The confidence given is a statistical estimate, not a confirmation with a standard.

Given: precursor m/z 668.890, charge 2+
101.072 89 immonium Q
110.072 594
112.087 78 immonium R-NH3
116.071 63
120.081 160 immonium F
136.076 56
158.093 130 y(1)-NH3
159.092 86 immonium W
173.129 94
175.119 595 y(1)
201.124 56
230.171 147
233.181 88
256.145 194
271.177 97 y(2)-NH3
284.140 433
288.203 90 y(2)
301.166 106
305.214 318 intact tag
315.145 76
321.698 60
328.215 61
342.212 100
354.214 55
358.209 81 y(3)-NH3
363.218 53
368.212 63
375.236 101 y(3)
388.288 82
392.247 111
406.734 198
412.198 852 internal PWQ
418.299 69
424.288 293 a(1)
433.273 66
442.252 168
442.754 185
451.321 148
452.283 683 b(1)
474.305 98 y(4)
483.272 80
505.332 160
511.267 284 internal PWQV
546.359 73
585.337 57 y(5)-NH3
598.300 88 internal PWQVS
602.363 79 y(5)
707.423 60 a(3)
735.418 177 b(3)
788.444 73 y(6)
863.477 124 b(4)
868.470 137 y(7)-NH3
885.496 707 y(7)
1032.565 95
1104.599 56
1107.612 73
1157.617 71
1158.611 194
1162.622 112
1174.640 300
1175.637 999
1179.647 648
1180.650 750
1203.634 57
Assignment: (+304.21)-FPWQVSLR
P(correct): 0.99
Elemental formula: C58[13C]7H98N14[15N]2O14
Calculated mass: 1335.7624 Da
Explained intensity: 44%
Bond coverage: 7 of 7
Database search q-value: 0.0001
Observed mass: 1335.765 Da
Residues whose order the peaks leave open: none

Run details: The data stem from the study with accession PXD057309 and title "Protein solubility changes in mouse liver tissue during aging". This one is from Mus musculus. Experimental condition: run type: fraction series; material: liver; fraction: 15. Digestion of the proteins employed trypsin. MS instrument: Orbitrap Exploris 480 | fragmentation: HCD.